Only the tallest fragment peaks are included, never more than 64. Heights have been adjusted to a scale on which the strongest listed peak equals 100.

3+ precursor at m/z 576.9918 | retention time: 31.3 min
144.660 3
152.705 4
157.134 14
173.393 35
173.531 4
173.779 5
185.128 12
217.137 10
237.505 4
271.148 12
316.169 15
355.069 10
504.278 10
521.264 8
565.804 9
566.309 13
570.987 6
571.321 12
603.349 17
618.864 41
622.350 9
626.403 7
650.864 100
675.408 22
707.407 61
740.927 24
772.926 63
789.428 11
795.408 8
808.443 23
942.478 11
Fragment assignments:
626.403  y6
565.804  y10++
622.350  y11++
650.864  y12++
707.407  y13++
772.926  y14++
808.443  y15++
185.128  b2
316.169  b3
618.864  y12-CH4SO++
675.408  y13-CH4SO++
740.927  y14-CH4SO++
157.134  a2
570.987  p-H2O+++
571.321  p-NH3+++
Possible peptides:
- LAMLGLNSM[+15.9949]RPIVAAR (0.90)
Mods: oxidation on M9; Explained intensity: 72%; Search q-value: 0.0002; Source protein: Acyl-CoA dehydrogenase (mmgC3, A0A0D8FUZ2); Taxon: Ferrimicrobium acidiphilum; Measured neutral mass: 1727.954 Da

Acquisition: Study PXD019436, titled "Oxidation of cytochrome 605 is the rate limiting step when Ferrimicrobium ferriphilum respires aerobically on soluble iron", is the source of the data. The biological source of the sample is Ferrimicrobium acidiphilum DSM 19497. Recorded for this sample: run type: fraction series; strain: DSM 19497; material: cells; fraction: basic reverse phase fraction 07. Digestion was done with trypsin. Instrument used: Orbitrap Fusion. Fragmentation used: HCD.